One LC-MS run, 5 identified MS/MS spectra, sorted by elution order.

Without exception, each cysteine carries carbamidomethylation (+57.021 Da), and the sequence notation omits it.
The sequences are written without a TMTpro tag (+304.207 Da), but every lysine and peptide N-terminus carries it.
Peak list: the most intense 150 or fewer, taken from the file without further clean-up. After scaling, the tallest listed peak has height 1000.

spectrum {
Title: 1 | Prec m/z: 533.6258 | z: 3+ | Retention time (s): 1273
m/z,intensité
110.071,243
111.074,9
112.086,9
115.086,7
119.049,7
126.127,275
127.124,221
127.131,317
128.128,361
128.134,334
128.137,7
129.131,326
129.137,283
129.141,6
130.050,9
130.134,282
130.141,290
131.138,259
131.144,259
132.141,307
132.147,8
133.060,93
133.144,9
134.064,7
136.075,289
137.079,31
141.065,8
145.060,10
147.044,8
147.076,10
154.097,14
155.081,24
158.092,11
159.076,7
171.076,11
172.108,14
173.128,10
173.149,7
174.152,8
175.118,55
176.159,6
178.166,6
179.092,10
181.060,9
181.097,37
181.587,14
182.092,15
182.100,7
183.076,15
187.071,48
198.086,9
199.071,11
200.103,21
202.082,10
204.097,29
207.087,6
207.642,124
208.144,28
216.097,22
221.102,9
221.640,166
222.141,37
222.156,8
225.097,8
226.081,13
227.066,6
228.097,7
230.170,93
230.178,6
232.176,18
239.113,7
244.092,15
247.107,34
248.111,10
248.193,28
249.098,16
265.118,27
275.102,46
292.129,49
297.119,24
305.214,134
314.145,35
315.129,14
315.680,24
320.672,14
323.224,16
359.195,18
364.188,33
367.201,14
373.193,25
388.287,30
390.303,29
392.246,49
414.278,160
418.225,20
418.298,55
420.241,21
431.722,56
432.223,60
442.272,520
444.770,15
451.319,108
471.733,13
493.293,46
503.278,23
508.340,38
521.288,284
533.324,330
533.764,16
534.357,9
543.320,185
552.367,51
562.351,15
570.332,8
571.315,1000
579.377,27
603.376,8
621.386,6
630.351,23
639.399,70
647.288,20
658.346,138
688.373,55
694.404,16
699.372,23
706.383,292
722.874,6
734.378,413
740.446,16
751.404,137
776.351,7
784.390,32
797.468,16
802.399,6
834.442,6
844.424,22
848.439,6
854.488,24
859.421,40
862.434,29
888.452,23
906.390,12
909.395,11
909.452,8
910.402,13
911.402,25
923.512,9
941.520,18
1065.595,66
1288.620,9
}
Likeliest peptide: SEHSGGTSTK
Probability: 99%
Modifications: only the fixed ones
Mass error: -0.1 ppm
Matched intensity: 47%
Backbone bonds with an ion: 9 of 9
Protein match: Protein kinase C binding protein 1 (Zmynd8, Q80Y82)
Order not shown by the fragments: none
Annotation:
128.128	tag reporter
128.134	tag reporter
129.131	tag reporter
127.131	tag reporter
132.141	tag reporter
130.141	tag reporter
521.288	b(2)+
129.137	tag reporter
130.134	tag reporter
126.127	tag reporter
131.144	tag reporter
131.138	tag reporter
110.071	imm(H)
127.124	tag reporter
658.346	b(3)+
305.214	whole tag
451.319	y(1)+
639.399	y(3)+
552.367	y(2)+
392.246	b(1)+
493.293	a(2)+
859.421	b(6)+
364.188	b(4)-H2O++
784.390	b(5)-H2O+
373.193	b(4)++
854.488	y(6)+
630.351	a(3)+
503.278	b(2)-H2O+
216.097	int(GGT)
941.520	y(7)+
797.468	y(5)+
740.446	y(4)+
320.672	b(3)-H2O++
471.733	b(7)-H2O++
202.082	int(SGG)
923.512	y(7)-H2O+
133.144	tag reporter
198.086	int(GGT-H2O)
534.357	y(2)-H2O+
111.074	imm(H) M+1
132.147	tag reporter
128.137	tag reporter
621.386	y(3)-H2O+
802.399	b(5)+
129.141	tag reporter

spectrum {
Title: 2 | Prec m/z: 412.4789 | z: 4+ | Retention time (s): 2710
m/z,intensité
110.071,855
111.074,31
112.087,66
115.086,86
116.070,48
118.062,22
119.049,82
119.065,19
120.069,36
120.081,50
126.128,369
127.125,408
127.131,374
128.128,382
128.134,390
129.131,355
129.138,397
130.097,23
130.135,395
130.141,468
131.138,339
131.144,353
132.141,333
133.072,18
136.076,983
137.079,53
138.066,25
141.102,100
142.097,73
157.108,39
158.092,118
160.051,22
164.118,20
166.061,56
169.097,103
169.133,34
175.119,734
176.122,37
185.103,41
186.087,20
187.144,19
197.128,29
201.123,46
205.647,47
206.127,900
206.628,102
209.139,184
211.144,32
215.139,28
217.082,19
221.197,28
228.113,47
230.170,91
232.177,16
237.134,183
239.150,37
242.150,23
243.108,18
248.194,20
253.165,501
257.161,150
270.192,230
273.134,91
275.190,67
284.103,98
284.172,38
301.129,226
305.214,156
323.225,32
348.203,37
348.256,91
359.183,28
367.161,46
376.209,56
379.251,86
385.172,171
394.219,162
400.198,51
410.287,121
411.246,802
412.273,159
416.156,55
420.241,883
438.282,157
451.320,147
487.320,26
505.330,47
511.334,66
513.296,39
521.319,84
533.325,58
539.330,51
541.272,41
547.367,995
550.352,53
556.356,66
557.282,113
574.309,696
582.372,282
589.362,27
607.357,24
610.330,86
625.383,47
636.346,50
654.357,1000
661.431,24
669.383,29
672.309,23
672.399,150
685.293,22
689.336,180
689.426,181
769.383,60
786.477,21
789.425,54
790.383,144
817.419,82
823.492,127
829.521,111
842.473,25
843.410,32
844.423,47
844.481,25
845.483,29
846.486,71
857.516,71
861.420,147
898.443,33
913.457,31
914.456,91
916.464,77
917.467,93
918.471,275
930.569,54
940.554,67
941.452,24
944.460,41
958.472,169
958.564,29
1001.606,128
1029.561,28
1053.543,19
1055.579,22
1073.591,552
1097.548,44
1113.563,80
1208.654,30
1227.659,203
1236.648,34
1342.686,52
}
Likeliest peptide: DLRPATDYHVR
Probability: 99%
Modifications: only the fixed ones
Mass error: +0.2 ppm
Matched intensity: 65%
Backbone bonds with an ion: 9 of 10
Protein match: Fibronectin type III domain-containing protein 3B (Fndc3b, Q6NWW9)
Order not shown by the fragments: H9-V10
Annotation:
136.076	imm(Y)
206.127	y(3)++
420.241	b(1)+
110.071	imm(H)
175.119	y(1)+
574.309	y(4)+
1073.591	b(7)+
130.141	tag reporter
127.125	tag reporter
129.138	tag reporter
130.135	tag reporter
128.134	tag reporter
128.128	tag reporter
127.131	tag reporter
126.128	tag reporter
129.131	tag reporter
131.144	tag reporter
131.138	tag reporter
132.141	tag reporter
270.192	int(LR)
301.129	int(YH)
1227.659	y(10)+
209.139	int(HV-CO)
237.134	int(HV)
689.426	b(3)+
689.336	y(5)+
385.172	int(PATD)
958.472	y(8)+
394.219	y(3)-NH3+
438.282	int(LRPA)
305.214	whole tag
257.161	y(2)-NH3+
672.399	b(3)-NH3+
861.420	y(7)+
790.383	y(6)+
158.092	y(1)-NH3+
557.282	y(4)-NH3+
829.521	a(5)+
169.097	int(PA)
206.628	y(3)++ M+1
141.102	int(PA-CO)
273.134	int(YH-CO)
857.516	b(5)+
940.554	b(6)-H2O+
112.087	imm(R-NH3)
533.325	b(2)+
416.156	int(DYH)
930.569	a(6)+
137.079	imm(Y) M+1
400.198	int(YHV)
505.330	a(2)+
1097.548	y(9)-NH3+
157.108	y(1)-H2O+
176.122	y(1)+ M+1
1236.648	b(8)+
843.410	y(7)-H2O+
111.074	imm(H) M+1
1208.654	a(8)+
958.564	b(6)+
941.452	y(8)-NH3+
661.431	a(3)+
672.309	y(5)-NH3+
685.293	int(PATDYH)
1055.579	b(7)-H2O+
786.477	b(4)+
217.082	int(TD)

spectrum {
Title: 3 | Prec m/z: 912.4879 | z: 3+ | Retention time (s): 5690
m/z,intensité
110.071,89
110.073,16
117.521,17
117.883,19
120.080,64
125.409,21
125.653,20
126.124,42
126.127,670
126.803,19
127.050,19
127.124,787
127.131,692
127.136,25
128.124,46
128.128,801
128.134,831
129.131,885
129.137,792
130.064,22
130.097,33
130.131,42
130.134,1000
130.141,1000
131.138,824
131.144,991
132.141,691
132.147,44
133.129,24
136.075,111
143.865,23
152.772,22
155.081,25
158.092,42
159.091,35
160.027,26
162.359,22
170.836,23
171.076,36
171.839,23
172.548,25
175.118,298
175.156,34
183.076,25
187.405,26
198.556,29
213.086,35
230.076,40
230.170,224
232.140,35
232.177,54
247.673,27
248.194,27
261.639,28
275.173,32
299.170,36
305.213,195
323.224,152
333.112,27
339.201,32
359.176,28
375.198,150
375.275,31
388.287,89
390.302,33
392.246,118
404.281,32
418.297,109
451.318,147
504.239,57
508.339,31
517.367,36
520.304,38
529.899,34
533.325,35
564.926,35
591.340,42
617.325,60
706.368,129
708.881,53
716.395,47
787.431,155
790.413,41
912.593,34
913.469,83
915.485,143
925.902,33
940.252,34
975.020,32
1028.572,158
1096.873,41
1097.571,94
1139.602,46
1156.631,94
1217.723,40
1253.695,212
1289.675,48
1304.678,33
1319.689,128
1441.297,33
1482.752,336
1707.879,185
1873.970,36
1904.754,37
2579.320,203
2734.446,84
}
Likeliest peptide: SQADKDYYQLQAVLEAER
Probability: 99%
Modifications: only the fixed ones
Mass error: -0.2 ppm
Matched intensity: 82%
Backbone bonds with an ion: 15 of 17
Protein match: Rho-associated protein kinase 1 (Rock1, P70335)
Order not shown by the fragments: K5-D6, A16-E17
Annotation:
130.141	tag reporter
130.134	tag reporter
131.144	tag reporter
129.131	tag reporter
128.134	tag reporter
131.138	tag reporter
128.128	tag reporter
129.137	tag reporter
127.124	tag reporter
127.131	tag reporter
132.141	tag reporter
126.127	tag reporter
1482.752	y(12)+
175.118	y(1)+
1253.695	b(6)+
305.213	whole tag
1707.879	b(9)+
1028.572	y(9)+
787.431	y(7)+
375.198	y(3)+
915.485	y(8)+
706.368	b(4)+
1319.689	y(11)+
392.246	b(1)+
136.075	imm(Y)
1156.631	y(10)+
617.325	y(5)+
504.239	y(4)+
708.881	b(7)++
716.395	y(6)+
128.124	tag reporter
1139.602	y(10)-NH3+
132.147	tag reporter
130.131	tag reporter
158.092	y(1)-NH3+
126.124	tag reporter
591.340	b(3)+
790.413	b(8)++
520.304	b(2)+
299.170	int(QAV)
975.020	b(11)++
127.136	tag reporter

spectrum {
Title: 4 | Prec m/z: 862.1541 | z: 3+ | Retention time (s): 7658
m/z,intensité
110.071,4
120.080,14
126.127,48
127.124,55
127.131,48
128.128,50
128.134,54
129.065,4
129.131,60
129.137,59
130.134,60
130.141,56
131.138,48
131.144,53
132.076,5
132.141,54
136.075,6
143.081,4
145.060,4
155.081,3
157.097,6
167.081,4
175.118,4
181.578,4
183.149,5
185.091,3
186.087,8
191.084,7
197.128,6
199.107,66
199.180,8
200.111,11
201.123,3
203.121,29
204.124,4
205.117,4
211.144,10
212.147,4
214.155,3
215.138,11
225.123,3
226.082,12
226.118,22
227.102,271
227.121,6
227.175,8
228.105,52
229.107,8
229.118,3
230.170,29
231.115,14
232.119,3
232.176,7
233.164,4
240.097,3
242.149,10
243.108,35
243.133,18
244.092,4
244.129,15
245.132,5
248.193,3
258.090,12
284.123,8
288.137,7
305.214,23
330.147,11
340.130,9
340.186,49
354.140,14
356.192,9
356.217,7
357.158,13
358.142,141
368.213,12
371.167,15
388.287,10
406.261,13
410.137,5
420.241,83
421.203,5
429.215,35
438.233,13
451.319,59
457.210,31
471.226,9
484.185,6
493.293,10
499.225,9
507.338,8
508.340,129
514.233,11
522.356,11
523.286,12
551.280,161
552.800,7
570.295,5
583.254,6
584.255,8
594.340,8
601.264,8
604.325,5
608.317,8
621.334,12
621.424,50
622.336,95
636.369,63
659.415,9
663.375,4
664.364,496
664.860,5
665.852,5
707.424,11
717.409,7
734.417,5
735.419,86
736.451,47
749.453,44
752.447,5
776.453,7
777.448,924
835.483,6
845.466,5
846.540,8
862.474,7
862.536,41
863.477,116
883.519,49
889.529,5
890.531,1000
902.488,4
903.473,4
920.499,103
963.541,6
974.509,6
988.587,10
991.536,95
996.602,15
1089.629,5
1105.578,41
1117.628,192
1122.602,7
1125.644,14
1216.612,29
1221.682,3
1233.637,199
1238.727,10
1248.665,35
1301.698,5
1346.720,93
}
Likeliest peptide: TSEIQGANQLLELFDLGK
Probability: 99%
Modifications: only the fixed ones
Mass error: -0.0 ppm
Matched intensity: 30%
Backbone bonds with an ion: 16 of 17
Protein match: Magnesium-dependent phosphatase 1 (Mdp1, Q9D967)
Order not shown by the fragments: Q5-G6
Annotation:
1233.637	b(9)+
508.340	y(2)+
920.499	b(6)+
622.336	b(3)+
991.536	b(7)+
1346.720	b(10)+
735.419	b(4)+
129.131	tag reporter
130.134	tag reporter
451.319	y(1)+
129.137	tag reporter
130.141	tag reporter
127.124	tag reporter
128.134	tag reporter
132.141	tag reporter
131.144	tag reporter
128.128	tag reporter
621.424	y(3)+
883.519	y(5)+
127.131	tag reporter
131.138	tag reporter
126.127	tag reporter
736.451	y(4)+
1105.578	b(8)+
243.108	int(GAN)
1216.612	b(9)-NH3+
305.214	whole tag
996.602	y(6)+
371.167	int(QGAN)
120.080	imm(F)
1125.644	y(7)+
406.261	b(1)+
707.424	a(4)+
493.293	b(2)+
1238.727	y(8)+
356.192	int(NQL)
594.340	a(3)+
717.409	b(4)-H2O+
356.217	int(LLE)
963.541	a(7)+
974.509	b(7)-NH3+
845.466	b(5)-H2O+
604.325	b(3)-H2O+
902.488	b(6)-H2O+
903.473	b(6)-NH3+

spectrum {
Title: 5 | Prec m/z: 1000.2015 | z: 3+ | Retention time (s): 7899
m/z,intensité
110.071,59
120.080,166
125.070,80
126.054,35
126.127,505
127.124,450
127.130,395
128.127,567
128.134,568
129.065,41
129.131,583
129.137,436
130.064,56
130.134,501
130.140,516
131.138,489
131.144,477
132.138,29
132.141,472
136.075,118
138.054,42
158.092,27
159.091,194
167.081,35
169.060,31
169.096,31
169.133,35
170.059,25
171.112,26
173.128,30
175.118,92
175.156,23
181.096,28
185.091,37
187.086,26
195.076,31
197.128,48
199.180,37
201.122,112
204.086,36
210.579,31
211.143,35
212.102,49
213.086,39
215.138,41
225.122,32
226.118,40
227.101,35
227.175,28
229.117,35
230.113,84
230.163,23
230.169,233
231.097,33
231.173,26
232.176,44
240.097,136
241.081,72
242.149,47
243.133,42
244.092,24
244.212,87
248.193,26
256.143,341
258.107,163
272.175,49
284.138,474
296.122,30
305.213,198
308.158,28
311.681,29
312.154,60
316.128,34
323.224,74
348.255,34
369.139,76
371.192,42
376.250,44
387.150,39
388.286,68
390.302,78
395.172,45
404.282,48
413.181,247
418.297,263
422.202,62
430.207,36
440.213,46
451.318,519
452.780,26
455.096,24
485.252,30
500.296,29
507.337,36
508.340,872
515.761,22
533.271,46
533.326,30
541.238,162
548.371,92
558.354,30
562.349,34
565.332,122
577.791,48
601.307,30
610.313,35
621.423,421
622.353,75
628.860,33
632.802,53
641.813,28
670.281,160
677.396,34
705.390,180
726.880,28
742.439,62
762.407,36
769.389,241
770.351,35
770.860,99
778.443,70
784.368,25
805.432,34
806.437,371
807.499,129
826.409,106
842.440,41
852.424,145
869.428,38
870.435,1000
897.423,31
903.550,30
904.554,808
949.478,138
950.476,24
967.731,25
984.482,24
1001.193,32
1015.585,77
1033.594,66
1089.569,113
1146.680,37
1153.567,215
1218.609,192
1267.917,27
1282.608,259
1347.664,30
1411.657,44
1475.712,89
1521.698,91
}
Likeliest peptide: LM[+15.9949]GM[+15.9949]TPWEQELSLLEPWIGK
Probability: 99%
Modifications: oxidation on M2 and oxidation on M4
Mass error: -0.5 ppm
Matched intensity: 80%
Backbone bonds with an ion: 14 of 19
Protein match: Rho guanine nucleotide exchange factor 1 (Arhgef1, Q61210)
Order not shown by the fragments: P6-W7, Q9-L13
Annotation:
870.435	b(5)+
508.340	y(2)+
904.554	y(5)+
129.131	tag reporter
128.134	tag reporter
128.127	tag reporter
451.318	y(1)+
130.140	tag reporter
126.127	tag reporter
130.134	tag reporter
131.138	tag reporter
131.144	tag reporter
284.138	int(PW)
132.141	tag reporter
127.124	tag reporter
129.137	tag reporter
621.423	y(3)+
127.130	tag reporter
806.437	b(5)-CH4SO+
256.143	int(PW-CO)
418.297	b(1)+
1282.608	b(8)+
413.181	int(PWE)
769.389	b(4)+
1153.567	b(7)+
305.213	whole tag
159.091	imm(W)
1218.609	b(8)-CH4SO+
705.390	b(4)-CH4SO+
258.107	int(EQ)
541.238	int(PWEQ)
670.281	int(PWEQE)
852.424	b(5)-H2O+
949.478	b(6)-H2O+
240.097	int(EQ-H2O)
807.499	y(4)+
565.332	b(2)+
1089.569	b(7)-CH4SO+
201.122	int(LS)
1521.698	b(10)-H2O+
1475.712	b(10)-CH4SO+
230.113	int(EQ-CO)
390.302	a(1)+
1015.585	y(6)-H2O+
369.139	int(EQE-H2O)
622.353	b(3)+
1033.594	y(6)+
395.172	int(PWE-H2O)
243.133	int(EL)
371.192	int(QEL)
842.440	a(5)+
215.138	int(EL-CO)
387.150	int(EQE)
199.180	int(LL-CO)
1146.680	y(7)+
227.101	int(EP)
316.128	int(WE)
225.122	int(EL-H2O)
173.128	int(LS-CO)
558.354	b(3)-CH4SO+
132.138	tag reporter
227.175	int(LL)
171.112	int(IG)
452.780	y(5)++
950.476	b(6)-H2O+ M+1

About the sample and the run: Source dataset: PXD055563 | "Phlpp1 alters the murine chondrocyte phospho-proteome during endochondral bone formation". The analysed material came from Mus musculus. The sample: material: chondrocytes; extract: total protein (unenriched); fraction: 11. Proteolytic enzyme: trypsin. Spectra were acquired on Orbitrap Fusion Lumos.